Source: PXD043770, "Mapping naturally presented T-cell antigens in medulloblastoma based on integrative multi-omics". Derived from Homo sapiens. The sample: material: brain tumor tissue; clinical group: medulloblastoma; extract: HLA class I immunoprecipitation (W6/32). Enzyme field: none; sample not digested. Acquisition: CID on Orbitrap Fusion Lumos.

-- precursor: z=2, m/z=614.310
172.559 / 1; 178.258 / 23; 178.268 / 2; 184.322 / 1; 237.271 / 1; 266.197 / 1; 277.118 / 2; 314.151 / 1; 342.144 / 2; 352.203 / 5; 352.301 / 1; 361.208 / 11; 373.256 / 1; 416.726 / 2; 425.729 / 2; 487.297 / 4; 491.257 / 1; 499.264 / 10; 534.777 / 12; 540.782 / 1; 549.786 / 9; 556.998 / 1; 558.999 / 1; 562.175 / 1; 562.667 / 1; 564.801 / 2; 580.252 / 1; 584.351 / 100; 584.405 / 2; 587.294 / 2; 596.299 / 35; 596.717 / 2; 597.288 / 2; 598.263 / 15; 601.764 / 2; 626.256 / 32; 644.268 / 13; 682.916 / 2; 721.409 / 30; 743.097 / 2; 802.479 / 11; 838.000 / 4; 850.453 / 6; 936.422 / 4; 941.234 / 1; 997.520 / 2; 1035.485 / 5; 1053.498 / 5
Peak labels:
y3+: 373.256
y4+: 487.297
y5+: 584.351
y6+: 721.409
y6++: 361.208
y7+: 850.453
y7++: 425.729
y8+: 997.520
y8++: 499.264
y9++: 549.786
b5+: 644.268
b9+: 1053.498
y7-H2O++: 416.726
y9-H2O++: 540.782
b5-H2O+: 626.256
b8-H2O+: 936.422
b9-H2O+: 1035.485
int. FE: 277.118
Proposed peptides:
* ETFEHPNVVR [high]
Modified residues: none
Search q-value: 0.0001
Stretches of unproven order: none